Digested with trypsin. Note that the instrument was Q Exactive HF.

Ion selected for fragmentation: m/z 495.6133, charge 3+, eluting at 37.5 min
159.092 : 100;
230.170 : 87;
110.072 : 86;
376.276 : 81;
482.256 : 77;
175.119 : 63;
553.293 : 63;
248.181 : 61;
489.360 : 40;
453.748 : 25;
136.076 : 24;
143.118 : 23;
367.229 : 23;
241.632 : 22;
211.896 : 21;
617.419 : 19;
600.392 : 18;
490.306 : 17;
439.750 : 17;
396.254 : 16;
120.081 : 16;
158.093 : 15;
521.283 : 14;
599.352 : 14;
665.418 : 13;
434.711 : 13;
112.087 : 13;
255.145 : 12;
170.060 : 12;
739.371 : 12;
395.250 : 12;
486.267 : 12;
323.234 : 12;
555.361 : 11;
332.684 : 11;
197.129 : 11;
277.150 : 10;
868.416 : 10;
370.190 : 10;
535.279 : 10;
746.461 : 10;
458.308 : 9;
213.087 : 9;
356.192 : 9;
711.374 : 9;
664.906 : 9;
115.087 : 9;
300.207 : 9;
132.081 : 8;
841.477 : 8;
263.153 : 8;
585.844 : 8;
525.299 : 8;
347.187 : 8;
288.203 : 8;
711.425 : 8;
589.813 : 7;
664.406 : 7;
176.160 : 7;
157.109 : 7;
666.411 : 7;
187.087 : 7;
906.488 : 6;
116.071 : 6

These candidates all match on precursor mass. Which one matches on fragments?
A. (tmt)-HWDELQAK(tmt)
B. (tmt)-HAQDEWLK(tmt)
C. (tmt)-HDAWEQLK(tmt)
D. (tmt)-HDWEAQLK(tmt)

C
Tally of matched b and y ions: 2 for A, 3 for B, 13 for C and 8 for D.

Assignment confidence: secure
Fragment assignments: 159.092 Imm-W | 230.170 intact tag | 110.072 Imm-H | 376.276 y1+ | 482.256 b2+ | 553.293 b3+ | 489.360 y2+ | 367.229 b1+ | 241.632 b2++ | 617.419 y3+ | 600.392 y3-NH3+ | 434.711 b5++ | 739.371 b4+ | 277.150 b3++ | 868.416 b5+ | 370.190 b4++ | 535.279 b3-H2O+ | 746.461 y4+ | 711.374 a4+ | 525.299 a3+